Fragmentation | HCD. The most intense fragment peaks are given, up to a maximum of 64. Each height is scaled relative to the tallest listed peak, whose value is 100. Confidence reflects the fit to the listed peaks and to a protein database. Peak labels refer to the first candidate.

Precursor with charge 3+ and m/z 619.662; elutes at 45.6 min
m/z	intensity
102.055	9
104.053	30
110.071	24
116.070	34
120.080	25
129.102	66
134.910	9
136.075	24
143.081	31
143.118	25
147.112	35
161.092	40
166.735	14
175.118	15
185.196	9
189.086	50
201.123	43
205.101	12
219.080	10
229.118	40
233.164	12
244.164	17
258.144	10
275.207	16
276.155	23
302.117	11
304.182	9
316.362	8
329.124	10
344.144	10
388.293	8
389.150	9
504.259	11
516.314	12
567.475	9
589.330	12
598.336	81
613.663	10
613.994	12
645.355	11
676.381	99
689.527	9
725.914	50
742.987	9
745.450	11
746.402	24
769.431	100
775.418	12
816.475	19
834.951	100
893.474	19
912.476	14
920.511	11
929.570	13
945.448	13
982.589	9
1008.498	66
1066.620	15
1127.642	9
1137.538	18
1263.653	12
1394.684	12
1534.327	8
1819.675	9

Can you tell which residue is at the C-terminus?
Lysine, K.

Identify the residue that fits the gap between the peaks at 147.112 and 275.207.
Measured gap 128.095 versus residue mass 128.095: a match to lysine (K).

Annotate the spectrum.
y1 +K (147.112), y2 +K (275.207), y3 +I (388.293), y6 +LDE (745.450), y7 +A (816.475), y8 +L (929.570), y9 +H (1066.620), y12++ +GID (676.381), y13++ +V (725.914), y14++ +S (769.431), y15++ +M (834.951), b2 +ST (189.086), y1-H2O (129.102), b3-H2O (302.117), b4-H2O (389.150), a2 (161.092), prec-H2O+++ (613.663), ID-CO internal (201.123), MS internal (219.080), ID internal (229.118), E immonium (102.055), M immonium (104.053), H immonium (110.071), prec-H2O+++ iso1 (613.994)

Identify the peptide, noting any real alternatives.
{"STMSVGIDHLALDEIKK": 0.99}

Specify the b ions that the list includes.
b2.